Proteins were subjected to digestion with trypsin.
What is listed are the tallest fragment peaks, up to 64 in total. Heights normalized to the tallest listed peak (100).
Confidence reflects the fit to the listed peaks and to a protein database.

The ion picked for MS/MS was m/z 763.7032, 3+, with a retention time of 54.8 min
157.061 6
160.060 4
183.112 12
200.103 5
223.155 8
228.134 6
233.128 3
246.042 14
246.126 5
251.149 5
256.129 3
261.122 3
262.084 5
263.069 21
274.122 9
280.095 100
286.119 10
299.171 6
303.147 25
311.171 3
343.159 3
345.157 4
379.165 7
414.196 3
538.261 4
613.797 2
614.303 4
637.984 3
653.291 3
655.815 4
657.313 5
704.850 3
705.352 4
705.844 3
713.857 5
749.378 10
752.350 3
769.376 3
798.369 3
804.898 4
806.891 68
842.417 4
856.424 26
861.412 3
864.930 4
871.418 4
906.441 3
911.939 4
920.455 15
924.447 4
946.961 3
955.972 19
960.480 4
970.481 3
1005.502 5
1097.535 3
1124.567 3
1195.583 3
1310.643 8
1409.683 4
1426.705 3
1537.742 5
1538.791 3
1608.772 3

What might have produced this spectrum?
C[Propionamide]KPVNTFVHESLADVQAVC[Propionamide]S (0.99)

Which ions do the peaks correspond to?
280.095 [y2], 806.891 [b14²⁺], 856.424 [b15²⁺], 303.147 [b2], 955.972 [b17²⁺], 920.455 [b16²⁺], 286.119 [b2-NH3], 749.378 [b13²⁺], 274.122 [int(VC[Propionamide])], 379.165 [y3], 228.134 [int(VQ)], 299.171 [int(VQA)], 262.084 [y2-H2O], 657.313 [b11²⁺], 246.126 [int(VC[Propionamide]-CO)], 200.103 [int(QA)], 1005.502 [b18²⁺], 713.857 [b12²⁺], 1409.683 [b12-NH3], 705.352 [b12-NH3²⁺], 960.480 [b8], 614.303 [b10²⁺ isotope], 345.157 [int(AVC[Propionamide])], 911.939 [b16-NH3²⁺], 861.412 [b7], 946.961 [b17-H2O²⁺], 414.196 [int(ADVQ)], 705.844 [y13-H2O²⁺], 704.850 [b12-H2O²⁺], 798.369 [b14-NH3²⁺], 311.171 [int(PVN)], 1097.535 [b9], 343.159 [int(DVQ)], 1426.705 [b12], 613.797 [b10²⁺]

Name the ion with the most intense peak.
m/z 280.095 is assigned as y2, that is, the last 2 residues (CS), charge 1+.

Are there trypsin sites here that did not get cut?
No site was missed.

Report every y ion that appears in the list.
y2 and y3.